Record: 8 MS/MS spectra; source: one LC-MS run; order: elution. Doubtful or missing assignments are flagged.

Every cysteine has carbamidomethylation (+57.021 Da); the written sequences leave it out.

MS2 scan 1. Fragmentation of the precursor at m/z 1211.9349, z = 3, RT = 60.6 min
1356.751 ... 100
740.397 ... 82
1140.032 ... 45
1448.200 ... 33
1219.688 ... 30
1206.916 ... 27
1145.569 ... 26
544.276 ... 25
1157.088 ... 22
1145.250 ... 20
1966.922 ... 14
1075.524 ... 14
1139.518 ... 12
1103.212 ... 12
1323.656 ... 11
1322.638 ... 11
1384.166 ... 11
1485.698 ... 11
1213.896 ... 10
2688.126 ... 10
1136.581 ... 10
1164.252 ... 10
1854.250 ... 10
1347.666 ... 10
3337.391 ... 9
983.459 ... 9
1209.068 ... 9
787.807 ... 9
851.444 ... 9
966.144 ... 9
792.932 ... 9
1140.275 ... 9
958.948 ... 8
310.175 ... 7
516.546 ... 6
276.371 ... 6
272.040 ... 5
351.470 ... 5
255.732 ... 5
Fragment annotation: 310.175 -> y2 +YK; 544.276 -> y4 +SF; 740.397 -> y6 +PV; 1322.638 -> y10; 1485.698 -> y11 +Y; 1139.518 -> y19++; 1219.688 -> b11; 1356.751 -> b12 +H
Assignment: AEPHVLGRVFIHPESPSTGHYWMHQPVSFYK, tentative, 60%

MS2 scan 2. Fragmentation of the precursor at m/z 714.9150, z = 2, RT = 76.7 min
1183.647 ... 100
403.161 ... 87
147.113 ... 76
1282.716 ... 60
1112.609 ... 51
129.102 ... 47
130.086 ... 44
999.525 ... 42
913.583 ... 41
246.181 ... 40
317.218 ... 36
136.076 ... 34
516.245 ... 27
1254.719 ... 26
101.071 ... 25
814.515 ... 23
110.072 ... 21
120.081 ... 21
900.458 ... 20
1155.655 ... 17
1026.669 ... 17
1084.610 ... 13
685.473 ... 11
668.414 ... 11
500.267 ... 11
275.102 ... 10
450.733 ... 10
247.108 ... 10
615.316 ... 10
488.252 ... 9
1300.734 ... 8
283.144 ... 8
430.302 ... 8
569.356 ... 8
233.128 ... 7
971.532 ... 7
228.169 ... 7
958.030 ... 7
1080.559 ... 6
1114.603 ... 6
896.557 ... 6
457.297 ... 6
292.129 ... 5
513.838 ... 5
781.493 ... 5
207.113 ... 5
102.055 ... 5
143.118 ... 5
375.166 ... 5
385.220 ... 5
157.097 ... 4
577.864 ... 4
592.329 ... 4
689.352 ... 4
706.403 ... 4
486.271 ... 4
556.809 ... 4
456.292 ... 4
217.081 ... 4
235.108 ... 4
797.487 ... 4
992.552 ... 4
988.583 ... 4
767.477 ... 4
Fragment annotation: 147.113 -> y1 +K; 246.181 -> y2 +V; 317.218 -> y3 +A; 430.302 -> y4 +I; 685.473 -> y6 +RV; 814.515 -> y7 +E; 913.583 -> y8 +V; 457.297 -> y8++; 1026.669 -> y9 +I; 513.838 -> y9++; 577.864 -> y10++ +Q; 275.102 -> b2 +[-17.0265]-QY; 403.161 -> b3 +Q; 516.245 -> b4 +I; 615.316 -> b5 +V; 900.458 -> b7 +ER; 450.733 -> b7++; 999.525 -> b8 +V; 500.267 -> b8++; 1112.609 -> b9 +I; 556.809 -> b9++; 1183.647 -> b10 +A; 592.329 -> b10++; 1282.716 -> b11 +V; 129.102 -> y1-H2O; 130.086 -> y1-NH3; 228.169 -> y2-H2O; 797.487 -> y7-NH3; 896.557 -> y8-NH3; 569.356 -> y10-NH3++; 247.108 -> a2; 375.166 -> a3; 488.252 -> a4; 971.532 -> a8; 1084.610 -> a9; 1155.655 -> a10; 1254.719 -> a11; 706.403 -> parent-NH3++; 292.129 -> YQ internal; 385.220 -> VER internal; 101.071 -> imm Q; 102.055 -> imm E; 136.076 -> imm Y
Assignment: [-17.0265]-QYQIVERVIAVK, confident, 99%
PTMs: cyclisation to pyroglutamate on the N-terminus
Elemental formula: C66H109N17O18
Residues whose order the peaks leave open: Q1-Y2

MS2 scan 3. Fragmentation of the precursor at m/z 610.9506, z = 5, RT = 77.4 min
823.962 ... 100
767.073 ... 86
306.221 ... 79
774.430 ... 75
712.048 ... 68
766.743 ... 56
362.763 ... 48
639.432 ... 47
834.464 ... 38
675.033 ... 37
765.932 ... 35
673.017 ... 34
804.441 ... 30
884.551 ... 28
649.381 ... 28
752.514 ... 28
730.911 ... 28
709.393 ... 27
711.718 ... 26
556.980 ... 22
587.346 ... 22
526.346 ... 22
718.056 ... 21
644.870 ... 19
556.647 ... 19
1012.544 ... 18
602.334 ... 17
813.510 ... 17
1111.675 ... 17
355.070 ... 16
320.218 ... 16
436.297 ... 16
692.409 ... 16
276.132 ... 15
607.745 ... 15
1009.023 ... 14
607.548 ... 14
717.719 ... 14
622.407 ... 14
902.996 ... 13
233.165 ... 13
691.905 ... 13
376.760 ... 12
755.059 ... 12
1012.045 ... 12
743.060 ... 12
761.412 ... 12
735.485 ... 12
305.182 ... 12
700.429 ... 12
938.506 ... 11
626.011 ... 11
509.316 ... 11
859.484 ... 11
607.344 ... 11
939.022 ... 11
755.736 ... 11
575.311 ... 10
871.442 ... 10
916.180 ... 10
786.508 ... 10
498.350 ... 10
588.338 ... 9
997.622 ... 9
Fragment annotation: 305.182 -> y3 +TGK; 588.338 -> y11++; 644.870 -> y12++ +L; 709.393 -> y13++ +E; 765.932 -> y14++ +L; 834.464 -> y15++ +H; 556.647 -> y15+++; 902.996 -> y16++ +H; 602.334 -> y16+++; 938.506 -> y17++ +A; 626.011 -> y17+++; 1012.045 -> y18++ +F; 675.033 -> y18+++; 717.719 -> y19+++ +Q; 766.743 -> y20+++ +F; 804.441 -> y21+++ +L; 526.346 -> b4; 639.432 -> b5 +L; 320.218 -> b5++; 752.514 -> b6 +L; 376.760 -> b6++; 691.905 -> b11++; 509.316 -> b4-NH3; 622.407 -> b5-NH3; 735.485 -> b6-NH3; 498.350 -> a4; 607.344 -> parent-NH3^5; 556.980 -> y15+++ M+1; 607.548 -> parent-NH3^5 M+1; 607.745 -> parent-NH3^5 M+2; 692.409 -> b11++ M+1; 718.056 -> y19+++ M+1; 767.073 -> y20+++ M+1; 1012.544 -> y18++ M+1
Assignment: KRQLLLFQFAHHLELWRLGSTVATGK as its M+1 isotope, fairly confident, 90%
PTMs: none
Elemental formula: C142H225N41O34
Residues whose order the peaks leave open: K1-L4, W16-A23, T24-K26
Probably co-isolated: SVVSYWNLALIFHRK (3+), giving 700.429 -> y5; 813.510 -> y6; 884.551 -> y7; 1111.675 -> y9

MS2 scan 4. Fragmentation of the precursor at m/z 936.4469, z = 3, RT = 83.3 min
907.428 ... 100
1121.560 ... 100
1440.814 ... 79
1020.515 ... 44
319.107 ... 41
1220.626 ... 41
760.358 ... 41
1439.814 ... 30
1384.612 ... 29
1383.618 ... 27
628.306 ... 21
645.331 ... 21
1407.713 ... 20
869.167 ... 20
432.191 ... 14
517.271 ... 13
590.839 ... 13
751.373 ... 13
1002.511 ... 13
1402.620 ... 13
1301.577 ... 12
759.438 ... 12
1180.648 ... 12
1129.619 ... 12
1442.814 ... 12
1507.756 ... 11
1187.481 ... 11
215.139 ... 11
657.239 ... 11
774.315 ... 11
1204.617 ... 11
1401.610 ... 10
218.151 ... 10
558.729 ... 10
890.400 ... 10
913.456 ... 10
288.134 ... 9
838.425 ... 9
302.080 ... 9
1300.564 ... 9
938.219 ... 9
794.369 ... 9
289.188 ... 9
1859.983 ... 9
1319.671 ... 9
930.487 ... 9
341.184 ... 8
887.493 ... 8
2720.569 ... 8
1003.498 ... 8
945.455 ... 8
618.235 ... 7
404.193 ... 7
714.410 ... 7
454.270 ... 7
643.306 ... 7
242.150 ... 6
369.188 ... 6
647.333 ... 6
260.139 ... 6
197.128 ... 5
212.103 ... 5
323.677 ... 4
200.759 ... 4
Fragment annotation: 218.151 -> y2 +AK; 289.188 -> y3 +A; 517.271 -> y5 +NN; 645.331 -> y6 +Q; 760.358 -> y7 +D; 907.428 -> y8 +F; 1020.515 -> y9 +L; 1121.560 -> y10 +T; 1220.626 -> y11 +V; 1507.756 -> y13 +TW; 618.235 -> b8; 774.315 -> b10 +GV; 1187.481 -> b16; 1300.564 -> b17 +L; 1401.610 -> b18 +T; 628.306 -> y6-NH3; 890.400 -> y8-NH3; 1002.511 -> y9-H2O; 1003.498 -> y9-NH3; 657.239 -> b9-H2O; 1383.618 -> b18-H2O; 1384.612 -> b18-NH3; 197.128 -> LT-H2O internal; 215.139 -> LT internal; 242.150 -> GAL internal; 260.139 -> TW-CO internal; 288.134 -> TW internal; 1301.577 -> b17 M+1; 1402.620 -> b18 M+1
Assignment: SGGCGAGAGVGGGNGALTWVTLFDQNNAAK, fairly confident, 90%
PTMs: only the fixed ones
Elemental formula: C118H183N37O41S
Residues whose order the peaks leave open: S1-A8, G9-V10, G11-A16, A29-K30

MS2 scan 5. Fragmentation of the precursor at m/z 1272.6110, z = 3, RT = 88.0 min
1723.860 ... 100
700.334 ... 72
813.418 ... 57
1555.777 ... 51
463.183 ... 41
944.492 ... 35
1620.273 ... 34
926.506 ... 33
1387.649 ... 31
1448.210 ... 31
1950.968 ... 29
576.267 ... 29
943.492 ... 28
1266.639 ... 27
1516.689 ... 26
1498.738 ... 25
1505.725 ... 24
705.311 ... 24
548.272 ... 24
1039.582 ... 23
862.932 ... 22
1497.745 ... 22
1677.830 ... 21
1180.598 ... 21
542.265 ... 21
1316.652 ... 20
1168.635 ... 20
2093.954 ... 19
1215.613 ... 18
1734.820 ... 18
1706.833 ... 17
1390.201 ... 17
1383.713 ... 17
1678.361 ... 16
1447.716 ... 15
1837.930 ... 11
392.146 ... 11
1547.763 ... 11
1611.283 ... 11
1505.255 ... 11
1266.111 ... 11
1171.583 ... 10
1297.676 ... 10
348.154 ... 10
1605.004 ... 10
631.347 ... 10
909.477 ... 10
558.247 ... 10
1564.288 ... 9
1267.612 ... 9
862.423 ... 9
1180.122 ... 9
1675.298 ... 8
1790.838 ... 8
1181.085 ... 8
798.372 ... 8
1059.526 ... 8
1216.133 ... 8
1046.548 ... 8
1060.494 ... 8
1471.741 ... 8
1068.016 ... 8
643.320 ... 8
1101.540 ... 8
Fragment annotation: 542.265 -> y4; 643.320 -> y5 +T; 700.334 -> y6 +G; 813.418 -> y7 +L; 926.506 -> y8 +L; 1039.582 -> y9 +L; 1168.635 -> y10 +E; 1383.713 -> y12 +SQ; 1497.745 -> y13 +N; 1723.860 -> y15 +PE; 862.423 -> y15++; 1950.968 -> y17 +NL; 1180.122 -> y21++; 1215.613 -> y22++ +A; 1316.652 -> y24++ +TT; 1390.201 -> y25++ +F; 1447.716 -> y26++ +D; 1505.255 -> y27++ +D; 1555.777 -> y28++ +T; 1620.273 -> y29++ +E; 348.154 -> b3 +AFE; 463.183 -> b4 +D; 576.267 -> b5 +L; 705.311 -> b6 +E; 909.477 -> y8-NH3; 1706.833 -> y15-NH3; 1171.583 -> y21-NH3++; 1611.283 -> y29-H2O++; 558.247 -> b5-H2O; 548.272 -> a5; 392.146 -> FED internal; 862.932 -> y15++ M+1; 1448.210 -> y26++ M+1; 1498.738 -> y13 M+1
Assignment: AFEDLETDDFTTATGHINLPENSQELLLGTYMTK as its M+1 isotope, fairly confident, 90%
PTMs: none
Elemental formula: C167H256N40O60S
Residues whose order the peaks leave open: A1-E3, T14-I17, N18-L19, P20-E21, S23-Q24, Y31-K34

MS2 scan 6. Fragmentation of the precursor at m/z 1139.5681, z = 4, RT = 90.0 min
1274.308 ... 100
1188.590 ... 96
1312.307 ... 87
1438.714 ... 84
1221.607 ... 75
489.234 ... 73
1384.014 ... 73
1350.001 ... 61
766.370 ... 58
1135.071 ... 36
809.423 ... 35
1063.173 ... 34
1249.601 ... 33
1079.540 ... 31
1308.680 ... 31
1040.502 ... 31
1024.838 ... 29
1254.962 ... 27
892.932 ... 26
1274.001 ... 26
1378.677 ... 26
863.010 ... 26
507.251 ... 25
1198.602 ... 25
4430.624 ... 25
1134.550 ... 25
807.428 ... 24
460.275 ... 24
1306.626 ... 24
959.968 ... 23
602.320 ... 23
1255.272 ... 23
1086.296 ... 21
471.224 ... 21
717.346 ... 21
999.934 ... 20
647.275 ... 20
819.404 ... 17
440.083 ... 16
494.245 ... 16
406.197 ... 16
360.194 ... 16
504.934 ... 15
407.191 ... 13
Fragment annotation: 460.275 -> y4; 809.423 -> y6 +WY; 1308.680 -> y11; 1254.962 -> y32+++; 1312.307 -> y34+++ +DG; 1350.001 -> y35+++ +L; 406.197 -> b3 +ELY; 507.251 -> b4 +T; 489.234 -> b4-H2O; 602.320 -> b5-H2O; 717.346 -> b6-H2O; 1135.071 -> parent-NH3++++
Assignment: ELYTLDGTVGIECPDYRGNRLSTHLQQEGSELLWYLAEK as its M+1 isotope, tentative, 55%

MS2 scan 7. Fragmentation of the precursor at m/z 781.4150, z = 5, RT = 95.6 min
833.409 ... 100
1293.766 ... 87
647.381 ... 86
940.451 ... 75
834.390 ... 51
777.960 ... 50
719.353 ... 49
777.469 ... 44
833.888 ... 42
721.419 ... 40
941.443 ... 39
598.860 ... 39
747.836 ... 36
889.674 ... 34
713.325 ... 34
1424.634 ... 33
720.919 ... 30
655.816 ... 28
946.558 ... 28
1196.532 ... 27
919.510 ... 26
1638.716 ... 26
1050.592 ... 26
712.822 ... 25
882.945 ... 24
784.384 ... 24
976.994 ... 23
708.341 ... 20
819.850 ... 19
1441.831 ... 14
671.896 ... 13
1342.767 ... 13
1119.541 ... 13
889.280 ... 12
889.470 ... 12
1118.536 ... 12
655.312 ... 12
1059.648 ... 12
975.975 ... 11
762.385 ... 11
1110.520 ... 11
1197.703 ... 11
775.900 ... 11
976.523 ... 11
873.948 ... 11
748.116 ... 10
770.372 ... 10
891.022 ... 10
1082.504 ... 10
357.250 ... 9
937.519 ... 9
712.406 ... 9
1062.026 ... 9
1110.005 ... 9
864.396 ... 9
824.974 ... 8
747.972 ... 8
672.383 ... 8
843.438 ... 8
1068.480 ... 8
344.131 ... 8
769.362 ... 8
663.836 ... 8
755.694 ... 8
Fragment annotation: 357.250 -> y3 +LPK; 946.558 -> y8; 1059.648 -> y9 +L; 598.860 -> y10++ +H; 1293.766 -> y11 +P; 647.381 -> y11++; 720.919 -> y12++ +F; 777.469 -> y13++ +L; 891.022 -> y15++ +NL; 655.312 -> b11++; 719.353 -> b12++ +Q; 775.900 -> b13++ +L; 833.409 -> b14++ +D; 882.945 -> b15++ +V; 940.451 -> b16++ +D; 975.975 -> b17++ +A; 1118.536 -> b20++ +NGN; 712.406 -> y12-NH3++; 873.948 -> b15-H2O++; 1110.005 -> b20-NH3++; 344.131 -> PMD internal; 655.816 -> b11++ M+1; 721.419 -> y12++ M+1
Assignment: KLPMDYSNRGFQLDVDANGNLLFPHLDFITILPK as its M+1 isotope, fairly confident, 90%
PTMs: none
Elemental formula: C180H277N45O50S
Residues whose order the peaks leave open: K1-F11, N18-G19, D27-I31, L32-K34

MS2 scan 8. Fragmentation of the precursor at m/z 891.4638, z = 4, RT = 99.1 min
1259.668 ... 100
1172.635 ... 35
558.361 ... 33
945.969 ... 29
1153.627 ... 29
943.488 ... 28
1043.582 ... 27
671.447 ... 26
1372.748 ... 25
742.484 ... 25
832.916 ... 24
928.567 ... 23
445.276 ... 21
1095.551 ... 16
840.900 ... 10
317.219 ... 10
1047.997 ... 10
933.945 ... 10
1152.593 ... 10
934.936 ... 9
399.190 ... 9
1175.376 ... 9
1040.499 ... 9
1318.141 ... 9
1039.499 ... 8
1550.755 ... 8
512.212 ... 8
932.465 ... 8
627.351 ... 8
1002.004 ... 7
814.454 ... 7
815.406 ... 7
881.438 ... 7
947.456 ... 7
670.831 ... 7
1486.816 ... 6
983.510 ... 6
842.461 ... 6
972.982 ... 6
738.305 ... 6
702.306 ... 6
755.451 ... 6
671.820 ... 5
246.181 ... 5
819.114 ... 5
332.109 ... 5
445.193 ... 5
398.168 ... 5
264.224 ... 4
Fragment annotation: 246.181 -> y2 +VK; 317.219 -> y3 +A; 445.276 -> y4 +Q; 558.361 -> y5 +L; 671.447 -> y6 +L; 742.484 -> y7 +A; 928.567 -> y8 +W; 1043.582 -> y9 +D; 1172.635 -> y10 +E; 1259.668 -> y11 +S; 1372.748 -> y12 +I; 627.351 -> b6; 755.451 -> b7 +K; 1153.627 -> b11; 832.916 -> b16++; 881.438 -> b17++ +P; 945.969 -> b18++ +E; 1095.551 -> b20++ +WL; 332.109 -> SED internal; 398.168 -> PGQD internal; 399.190 -> PTAE internal; 445.193 -> ISED internal; 512.212 -> PGQDN internal
Assignment: PLPTFAKPTAEPGQDNPEWLISEDWALLQAVK as its M+1 isotope, fairly confident, 90%
PTMs: none
Elemental formula: C165H249N39O49
Residues whose order the peaks leave open: P1-A6, P8-E11, P12-N16, W19-L20, V31-K32

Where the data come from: The sample was sourced from Homo sapiens. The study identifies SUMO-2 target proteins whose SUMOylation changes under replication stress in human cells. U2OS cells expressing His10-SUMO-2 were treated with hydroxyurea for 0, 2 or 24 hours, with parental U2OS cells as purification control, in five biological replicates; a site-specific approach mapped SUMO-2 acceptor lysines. Experimental condition: strain: U2OS; treatment: hydroxyurea; time: 24 h; extract: His10-SUMO-2 conjugate purification (denaturing). Digestion: trypsin. Fragmentation mode: HCD.